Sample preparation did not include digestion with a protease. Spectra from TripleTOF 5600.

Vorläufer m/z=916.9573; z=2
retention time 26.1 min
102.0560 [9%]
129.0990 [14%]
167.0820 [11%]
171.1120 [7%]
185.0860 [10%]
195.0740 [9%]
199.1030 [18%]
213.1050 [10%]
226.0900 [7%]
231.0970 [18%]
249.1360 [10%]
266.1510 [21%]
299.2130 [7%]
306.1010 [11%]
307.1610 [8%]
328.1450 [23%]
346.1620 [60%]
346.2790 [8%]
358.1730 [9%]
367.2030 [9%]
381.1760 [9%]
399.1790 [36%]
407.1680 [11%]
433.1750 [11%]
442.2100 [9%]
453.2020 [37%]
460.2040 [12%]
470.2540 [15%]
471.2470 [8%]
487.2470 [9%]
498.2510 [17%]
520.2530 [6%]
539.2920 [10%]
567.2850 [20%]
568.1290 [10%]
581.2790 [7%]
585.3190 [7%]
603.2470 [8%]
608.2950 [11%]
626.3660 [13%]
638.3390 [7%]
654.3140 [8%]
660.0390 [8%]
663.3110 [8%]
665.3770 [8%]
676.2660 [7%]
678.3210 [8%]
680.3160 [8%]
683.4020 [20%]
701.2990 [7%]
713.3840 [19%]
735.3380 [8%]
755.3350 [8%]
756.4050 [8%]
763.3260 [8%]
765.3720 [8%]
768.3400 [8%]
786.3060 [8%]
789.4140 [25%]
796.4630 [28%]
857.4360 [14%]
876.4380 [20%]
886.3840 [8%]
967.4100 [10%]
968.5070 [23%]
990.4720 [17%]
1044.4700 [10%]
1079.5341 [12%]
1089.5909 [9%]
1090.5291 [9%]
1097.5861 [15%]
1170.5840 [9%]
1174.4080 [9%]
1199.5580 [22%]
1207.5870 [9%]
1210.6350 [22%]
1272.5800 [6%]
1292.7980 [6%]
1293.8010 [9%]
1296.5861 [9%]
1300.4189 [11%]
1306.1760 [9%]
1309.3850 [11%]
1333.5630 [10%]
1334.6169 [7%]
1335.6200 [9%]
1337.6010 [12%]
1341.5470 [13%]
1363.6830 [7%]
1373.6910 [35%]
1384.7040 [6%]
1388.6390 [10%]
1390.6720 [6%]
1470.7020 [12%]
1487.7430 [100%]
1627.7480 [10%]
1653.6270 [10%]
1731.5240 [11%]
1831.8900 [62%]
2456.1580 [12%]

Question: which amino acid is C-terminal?
Residue: threonine (T).

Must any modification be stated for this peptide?
Negative.

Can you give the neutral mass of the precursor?
(m/z − 1.00728) × 2 = 1831.900 Da.

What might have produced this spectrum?
PSVDVKGIGDELYNPET
Estimated confidence: 99%

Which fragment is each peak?
  1487.7430 b14
  346.1620 y3
  399.1790 b4
  1373.6910 b13
  796.4630 b8
  968.5070 b10
  328.1450 y3-H2O
  1210.6350 b12
  266.1510 b3-H2O
  231.0970 y2-H2O
  498.2510 b5
  1097.5861 b11
  857.4360 b16^2
  626.3660 b6
  460.2040 y4
  1470.7020 b14-NH3
  1079.5341 b11-H2O
  167.0820 b2-H2O
  185.0860 b2
  442.2100 y4-H2O
  1335.6200 y12
  1207.5870 y11
  102.0560 y1-H2O
  381.1760 b4-H2O
  735.3380 b14-H2O^2
  678.3210 b13-H2O^2
  665.3770 b7-H2O
  299.2130 internal-KGI
  171.1120 internal-GI

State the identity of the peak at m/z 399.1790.
That's b4 at m/z 399.1790, in other words the first 4 residues (PSVD), charge 1+.

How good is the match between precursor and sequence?
The deviation from the calculated m/z of 916.9493 is +8.8 ppm.

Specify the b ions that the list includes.
b2, b4, b5, b6, b8, b10, b11, b12, b13, b14 and b16.